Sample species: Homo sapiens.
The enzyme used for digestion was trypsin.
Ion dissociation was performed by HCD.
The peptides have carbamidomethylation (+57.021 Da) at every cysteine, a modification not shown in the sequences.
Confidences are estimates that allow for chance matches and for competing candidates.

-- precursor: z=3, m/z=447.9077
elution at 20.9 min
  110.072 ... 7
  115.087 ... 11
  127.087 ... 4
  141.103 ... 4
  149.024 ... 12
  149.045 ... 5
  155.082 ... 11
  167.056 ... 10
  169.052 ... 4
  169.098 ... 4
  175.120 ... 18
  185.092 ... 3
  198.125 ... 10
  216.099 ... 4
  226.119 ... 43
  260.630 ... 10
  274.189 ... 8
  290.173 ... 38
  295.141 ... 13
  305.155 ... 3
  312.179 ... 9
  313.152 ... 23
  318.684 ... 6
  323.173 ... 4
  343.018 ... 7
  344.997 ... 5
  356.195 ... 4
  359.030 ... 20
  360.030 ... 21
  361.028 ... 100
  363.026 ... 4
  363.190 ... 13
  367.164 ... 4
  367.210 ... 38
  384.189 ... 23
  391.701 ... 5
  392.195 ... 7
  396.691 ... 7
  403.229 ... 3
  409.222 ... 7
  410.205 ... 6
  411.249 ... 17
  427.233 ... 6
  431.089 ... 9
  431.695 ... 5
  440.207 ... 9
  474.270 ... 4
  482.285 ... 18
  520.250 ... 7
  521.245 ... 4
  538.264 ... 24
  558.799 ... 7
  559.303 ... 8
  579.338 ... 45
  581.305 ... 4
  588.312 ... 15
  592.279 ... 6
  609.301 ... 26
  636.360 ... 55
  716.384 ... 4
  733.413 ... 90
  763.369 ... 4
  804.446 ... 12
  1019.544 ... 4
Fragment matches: 110.072 -> immonium H, 127.087 -> int. PG-CO, 141.103 -> int. AP-CO, 155.082 -> int. PG, 169.098 -> int. AP, 175.120 -> y1, 185.092 -> int. PS, 198.125 -> a2, 216.099 -> int. SQ, 226.119 -> b2, 290.173 -> y5(2+), 295.141 -> int. QPS-H2O, 312.179 -> y2, 313.152 -> int. QPS, 318.684 -> y6(2+), 323.173 -> b3, 367.210 -> y7(2+), 384.189 -> int. PSQA, 392.195 -> b4-H2O, 410.205 -> b4, 411.249 -> y3, 482.285 -> y4, 520.250 -> b5-H2O, 538.264 -> b5, 558.799 -> y11(2+), 559.303 -> int. PGPAVH, 579.338 -> y5, 581.305 -> a6, 592.279 -> b6-NH3, 609.301 -> b6, 636.360 -> y6, 716.384 -> y7-NH3, 733.413 -> y7, 763.369 -> b8, 804.446 -> y8, 1019.544 -> y10
Likeliest peptide: PQPSQAPGPAVHR
Probability: 0.99
PTMs: none
Chemical formula: C58H92N20O17
Calculated mass: 1340.6949 Da
Error: +4.7 ppm
Bond coverage: 11 of 12
Protein match: RalBP1-associated Eps domain-containing protein 1 (REPS1, Q96D71)
Location: 591-603
Neutral mass: 1340.701 Da
Residues whose order the peaks leave open: P1-Q2